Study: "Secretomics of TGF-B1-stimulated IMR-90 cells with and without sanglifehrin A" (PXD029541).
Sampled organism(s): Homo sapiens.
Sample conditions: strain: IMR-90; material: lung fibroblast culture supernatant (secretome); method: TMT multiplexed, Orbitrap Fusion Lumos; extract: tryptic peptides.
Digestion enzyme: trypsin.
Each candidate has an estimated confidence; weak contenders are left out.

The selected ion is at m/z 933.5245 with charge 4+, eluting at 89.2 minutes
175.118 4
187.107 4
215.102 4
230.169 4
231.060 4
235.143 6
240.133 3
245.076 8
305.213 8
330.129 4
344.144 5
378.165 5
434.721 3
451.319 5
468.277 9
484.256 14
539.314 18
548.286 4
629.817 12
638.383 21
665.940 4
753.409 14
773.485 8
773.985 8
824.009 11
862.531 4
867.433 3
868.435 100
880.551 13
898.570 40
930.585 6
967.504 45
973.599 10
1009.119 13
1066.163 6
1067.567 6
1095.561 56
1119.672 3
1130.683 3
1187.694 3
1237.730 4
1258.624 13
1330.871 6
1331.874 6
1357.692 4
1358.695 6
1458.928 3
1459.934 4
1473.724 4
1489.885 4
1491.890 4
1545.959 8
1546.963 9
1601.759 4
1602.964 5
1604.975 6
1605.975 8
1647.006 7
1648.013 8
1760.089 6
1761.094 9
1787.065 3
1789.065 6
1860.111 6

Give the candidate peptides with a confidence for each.
[TMTpro]-YAVDDVQYVDEIASVLTSQK[TMTpro]PSVLLTLR
P(correct): 0.99

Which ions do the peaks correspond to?
868.435: b5, 1095.561: b7, 967.504: b6, 898.570: y8, 638.383: b3, 539.314: b2, 753.409: b4, 1009.119: y16²⁺, 880.551: y13²⁺, 1258.624: b8, 824.009: y12²⁺, 973.599: y15²⁺, 1761.094: y13 M+1, 1546.963: y11 M+1, 468.277: b1, 773.985: y11²⁺ M+1, 1648.013: y12 M+1, 773.485: y11²⁺, 305.213: tag ion, 1545.959: y11, 245.076: int DE, 1647.006: y12, 1760.089: y13, 1331.874: y9 M+1, 1330.871: y9, 1067.567: a7, 1358.695: b9 M+1, 344.144: int VDE, 378.165: int YVD, 231.060: int DD, 175.118: y1, 187.107: int SV, 1357.692: b9, 330.129: int VDD, 215.102: int VD, 1459.934: y10 M+1, 1601.759: b11, 665.940: y9²⁺, 1187.694: y19²⁺, 1458.928: y10